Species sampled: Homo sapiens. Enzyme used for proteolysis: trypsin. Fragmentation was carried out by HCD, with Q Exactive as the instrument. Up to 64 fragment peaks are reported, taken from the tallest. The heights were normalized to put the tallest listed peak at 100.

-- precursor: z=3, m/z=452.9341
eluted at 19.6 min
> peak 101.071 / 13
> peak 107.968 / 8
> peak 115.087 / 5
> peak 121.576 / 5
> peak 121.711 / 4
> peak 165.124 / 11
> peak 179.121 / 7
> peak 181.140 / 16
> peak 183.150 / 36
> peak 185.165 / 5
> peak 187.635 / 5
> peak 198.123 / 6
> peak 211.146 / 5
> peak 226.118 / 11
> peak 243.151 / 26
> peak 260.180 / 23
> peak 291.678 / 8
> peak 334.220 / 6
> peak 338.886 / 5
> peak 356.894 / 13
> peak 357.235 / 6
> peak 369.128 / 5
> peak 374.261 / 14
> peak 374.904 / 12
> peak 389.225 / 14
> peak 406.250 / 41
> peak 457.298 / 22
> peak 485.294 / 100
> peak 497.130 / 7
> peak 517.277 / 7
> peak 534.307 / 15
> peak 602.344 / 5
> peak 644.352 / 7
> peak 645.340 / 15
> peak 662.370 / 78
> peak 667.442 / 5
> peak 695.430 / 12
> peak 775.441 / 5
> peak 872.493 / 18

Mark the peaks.
ion	m/z
y1	181.140
y3	406.250
y4	534.307
y5	662.370
b2	260.180
b3	357.235
b3++	179.121
b4	485.294
b4++	243.151
b5++	291.678
b6	695.430
y3-NH3	389.225
y4-NH3	517.277
y5-NH3	645.340
a4	457.298
internal PI-CO	183.150
internal PQ-CO	198.123
internal PI	211.146
internal PQ	226.118
imm Q	101.071

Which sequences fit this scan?
R(+6.02)PPQPIQQPQR(+6.02)
Assignment confidence: almost certain
Lower-ranked matches: none found